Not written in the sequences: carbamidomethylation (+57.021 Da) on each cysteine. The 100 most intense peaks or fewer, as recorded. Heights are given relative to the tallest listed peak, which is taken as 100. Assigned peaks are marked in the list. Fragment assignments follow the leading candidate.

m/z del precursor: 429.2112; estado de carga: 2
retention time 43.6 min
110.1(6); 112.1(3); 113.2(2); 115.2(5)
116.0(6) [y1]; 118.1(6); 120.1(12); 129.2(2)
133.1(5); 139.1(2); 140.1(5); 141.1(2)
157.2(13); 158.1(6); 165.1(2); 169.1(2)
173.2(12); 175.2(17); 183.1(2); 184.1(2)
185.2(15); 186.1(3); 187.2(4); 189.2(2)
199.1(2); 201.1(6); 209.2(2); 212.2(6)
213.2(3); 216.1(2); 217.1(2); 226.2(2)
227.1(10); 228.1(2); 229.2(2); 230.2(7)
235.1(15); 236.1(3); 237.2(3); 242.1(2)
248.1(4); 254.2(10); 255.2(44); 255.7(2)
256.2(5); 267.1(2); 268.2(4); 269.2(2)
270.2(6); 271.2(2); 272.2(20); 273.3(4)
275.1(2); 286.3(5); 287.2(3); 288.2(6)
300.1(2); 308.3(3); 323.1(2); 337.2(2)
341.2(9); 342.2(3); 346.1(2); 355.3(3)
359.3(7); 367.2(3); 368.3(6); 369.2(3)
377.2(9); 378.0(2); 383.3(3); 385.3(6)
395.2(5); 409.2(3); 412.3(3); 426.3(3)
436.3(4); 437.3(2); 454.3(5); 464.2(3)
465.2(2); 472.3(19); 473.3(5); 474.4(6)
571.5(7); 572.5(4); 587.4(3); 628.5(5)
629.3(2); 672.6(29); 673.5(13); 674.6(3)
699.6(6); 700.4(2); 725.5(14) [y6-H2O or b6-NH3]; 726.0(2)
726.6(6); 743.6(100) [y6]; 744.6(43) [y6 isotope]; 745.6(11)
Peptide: NDLWVNP, probability 40%; alternatively GDGGGPELR, probability 5%; alternatively other, probability 55%
Observed mass: 856.408 Da

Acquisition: The proteins had been digested by trypsin. Fragmentation = HCD. Expect fragment mass errors of up to 0.5 m/z.